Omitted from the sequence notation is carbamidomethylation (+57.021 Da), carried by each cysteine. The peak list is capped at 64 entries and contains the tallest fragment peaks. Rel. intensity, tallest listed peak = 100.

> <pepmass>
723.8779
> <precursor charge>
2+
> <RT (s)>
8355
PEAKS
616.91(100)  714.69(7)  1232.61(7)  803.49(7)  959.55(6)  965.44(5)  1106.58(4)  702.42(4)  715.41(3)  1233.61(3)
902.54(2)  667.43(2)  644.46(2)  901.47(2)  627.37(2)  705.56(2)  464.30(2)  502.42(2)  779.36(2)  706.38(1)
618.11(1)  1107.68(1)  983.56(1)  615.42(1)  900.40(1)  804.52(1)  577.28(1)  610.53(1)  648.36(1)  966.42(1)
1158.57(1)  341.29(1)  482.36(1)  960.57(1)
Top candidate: ITPGIWMALMEGK (confidence 99%)
PTMs: none | Explained intensity: 63%
Fragment assignments: 577.28 is y5; 616.91 is y11^2+; 667.43 is y12^2+; 983.56 is b9; 1232.61 is y11; 1233.61 is y11 iso1

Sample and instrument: Sample source (organism): Magallana gigas. Conditions of this sample: material: gill mitochondria; extract: phosphoprotein-enriched mitochondrial proteins. The protein sample was treated with trypsin for digestion. Fragment ions were generated by CID. Fragments were measured at unit resolution, so match them within 0.5 m/z.